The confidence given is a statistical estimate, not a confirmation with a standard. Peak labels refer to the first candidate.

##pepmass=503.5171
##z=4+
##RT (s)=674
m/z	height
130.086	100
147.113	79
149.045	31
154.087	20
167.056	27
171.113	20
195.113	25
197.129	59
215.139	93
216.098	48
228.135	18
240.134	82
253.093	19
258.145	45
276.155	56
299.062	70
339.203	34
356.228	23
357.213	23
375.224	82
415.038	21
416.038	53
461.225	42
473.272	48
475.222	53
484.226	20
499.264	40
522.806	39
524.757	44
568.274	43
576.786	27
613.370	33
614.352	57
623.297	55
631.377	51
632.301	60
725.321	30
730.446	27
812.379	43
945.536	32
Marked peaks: y(1) +K 147.113, y(2) +E 276.155, y(3) +V 375.224, y(5) +QK 631.377, y(6) +V 730.446, y(8) +SQ 945.536, y(8) 2+ 473.272, y(9) 2+ +V 522.806, b(8) 2+ 484.226, y(1)-NH3 130.086, y(2)-H2O 258.145, y(3)-H2O 357.213, y(5)-H2O 613.370, y(5)-NH3 614.352, b(7)-H2O 812.379, b(8)-H2O 2+ 475.222, b(9)-H2O 2+ 524.757, b(10)-H2O 2+ 568.274, b(11)-H2O 2+ 632.301, a(2) 215.139, precursor-NH3 4+ 499.264, int TN 216.098, int QV 228.135, int DH 253.093, int VQK 356.228
Putative peptide: ELKTNEDHVSQVQKVEK
Match probability: 90%
Chemical formula: C85H143N25O31 | Theoretical neutral mass: 2010.0382 Da | Precursor mass error: +0.6 ppm | Explained intensity: 66% | Cleavages seen: 7 of 16 | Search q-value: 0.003 | Source protein: IQ motif and SEC7 domain-containing protein 1 (Iqsec1, Q8R0S2) | Protein's organism: Mus musculus | Stretches of unproven order: E1-H8, S10-Q11, Q13-K14

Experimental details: The specimen is from Mus musculus. Recorded for this sample: genotype: PSD95-GFP knock-in, Cre in vGAT inhibitory neurons; neuron type: inhibitory; extract: GFP nanobody pull-down of PSD95 complexes. Digestion protease: trypsin. The instrument was LTQ, and the fragmentation method was HCD.